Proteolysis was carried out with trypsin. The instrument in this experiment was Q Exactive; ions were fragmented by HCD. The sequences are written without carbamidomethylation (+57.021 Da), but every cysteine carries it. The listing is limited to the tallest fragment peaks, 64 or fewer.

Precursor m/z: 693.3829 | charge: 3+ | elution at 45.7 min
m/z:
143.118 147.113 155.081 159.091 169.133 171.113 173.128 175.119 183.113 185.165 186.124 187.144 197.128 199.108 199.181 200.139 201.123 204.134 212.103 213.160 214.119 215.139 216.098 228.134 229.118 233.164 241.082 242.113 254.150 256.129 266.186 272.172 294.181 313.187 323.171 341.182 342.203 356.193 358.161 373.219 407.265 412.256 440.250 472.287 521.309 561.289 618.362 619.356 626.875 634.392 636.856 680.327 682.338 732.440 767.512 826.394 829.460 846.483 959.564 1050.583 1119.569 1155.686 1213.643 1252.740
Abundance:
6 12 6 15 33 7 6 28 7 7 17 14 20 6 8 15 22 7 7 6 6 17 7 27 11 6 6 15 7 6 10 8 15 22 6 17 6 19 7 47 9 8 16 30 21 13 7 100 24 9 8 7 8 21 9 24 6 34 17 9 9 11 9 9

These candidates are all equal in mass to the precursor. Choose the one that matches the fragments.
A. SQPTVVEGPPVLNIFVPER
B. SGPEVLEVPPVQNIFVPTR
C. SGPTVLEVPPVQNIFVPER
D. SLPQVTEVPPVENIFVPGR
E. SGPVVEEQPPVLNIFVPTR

The answer is SGPVVEEQPPVLNIFVPTR, option E.

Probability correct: 0.99
Peak identities: y1 175.119 | y3 373.219 | y4 472.287 | y5 619.356 | y6 732.440 | y7 846.483 | y8 959.564 | y10 1155.686 | y11 1252.740 | y11^2 626.875 | b3 242.113 | b4 341.182 | b5 440.250 | b8 826.394 | b11 1119.569 | y3-NH3 356.193 | y4-NH3^2 228.134 | y7-NH3 829.460 | y9-NH3^2 521.309 | y11-NH3^2 618.362 | b4-H2O 323.171 | b7-H2O 680.327 | a3 214.119 | a4 313.187 | a5 412.256 | internal-GP 155.081 | internal-PV-CO 169.133 | internal-PT-CO 171.113 | internal-VL-CO 185.165 | internal-PV 197.128 | internal-PT 199.108 | internal-VE-CO 201.123 | internal-VL 213.160 | internal-VE 229.118 | internal-GPV 254.150 | internal-PPV 294.181 | internal-VEE 358.161 | internal-PPVL 407.265 | internal-PPVLNI 634.392 | internal-PVVEEQ 682.338